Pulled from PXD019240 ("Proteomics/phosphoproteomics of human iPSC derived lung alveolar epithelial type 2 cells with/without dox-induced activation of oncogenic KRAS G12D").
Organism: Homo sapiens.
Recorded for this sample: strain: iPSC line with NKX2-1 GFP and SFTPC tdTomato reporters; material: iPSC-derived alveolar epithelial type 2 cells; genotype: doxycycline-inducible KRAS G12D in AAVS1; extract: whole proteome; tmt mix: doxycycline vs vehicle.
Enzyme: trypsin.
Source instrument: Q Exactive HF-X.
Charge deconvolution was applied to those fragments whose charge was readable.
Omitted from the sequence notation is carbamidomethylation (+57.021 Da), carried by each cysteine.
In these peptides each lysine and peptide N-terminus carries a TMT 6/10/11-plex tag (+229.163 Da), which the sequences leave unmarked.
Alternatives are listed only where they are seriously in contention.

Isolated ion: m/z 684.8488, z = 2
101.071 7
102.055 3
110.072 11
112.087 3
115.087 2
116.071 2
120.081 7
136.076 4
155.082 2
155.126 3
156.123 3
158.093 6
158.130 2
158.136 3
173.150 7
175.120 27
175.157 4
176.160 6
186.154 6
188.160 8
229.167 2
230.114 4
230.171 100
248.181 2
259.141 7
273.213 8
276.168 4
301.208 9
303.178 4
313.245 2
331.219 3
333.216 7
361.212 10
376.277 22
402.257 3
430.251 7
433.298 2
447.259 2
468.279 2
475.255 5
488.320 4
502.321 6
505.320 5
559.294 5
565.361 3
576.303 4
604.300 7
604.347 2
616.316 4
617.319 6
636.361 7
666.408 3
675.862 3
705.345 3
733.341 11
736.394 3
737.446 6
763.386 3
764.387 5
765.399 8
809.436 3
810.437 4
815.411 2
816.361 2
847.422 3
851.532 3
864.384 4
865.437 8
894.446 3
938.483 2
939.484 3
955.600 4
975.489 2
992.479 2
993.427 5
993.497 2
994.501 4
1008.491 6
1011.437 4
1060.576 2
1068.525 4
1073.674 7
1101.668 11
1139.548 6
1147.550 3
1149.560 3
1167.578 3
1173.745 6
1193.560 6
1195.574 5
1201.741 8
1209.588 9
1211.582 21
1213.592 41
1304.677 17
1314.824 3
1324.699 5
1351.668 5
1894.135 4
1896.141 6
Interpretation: MNEEMEK (99%)
Mods: only the fixed ones
Molecular formula: C51[13C]8H99N11[15N]2O19S2
Calculated mass: 1367.6831 Da
Precursor error: -0.0 ppm
Share of listed intensity explained: 32%
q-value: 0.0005
Source protein: Coiled-coil domain-containing protein 9 (CCDC9, Q9Y3X0)
Location: 167-173
Observed mass: 1367.683 Da
Interpreted peaks: 102.055 immonium E, 230.171 intact tag, 333.216 a1+, 361.212 b1+, 376.277 y1+, 447.259 a2+, 475.255 b2+, 505.320 y2+, 576.303 a3+, 604.300 b3+, 636.361 y3+, 705.345 a4+, 733.341 b4+, 765.399 y4+, 864.384 b5+, 894.446 y5+, 993.427 b6+, 1008.491 y6+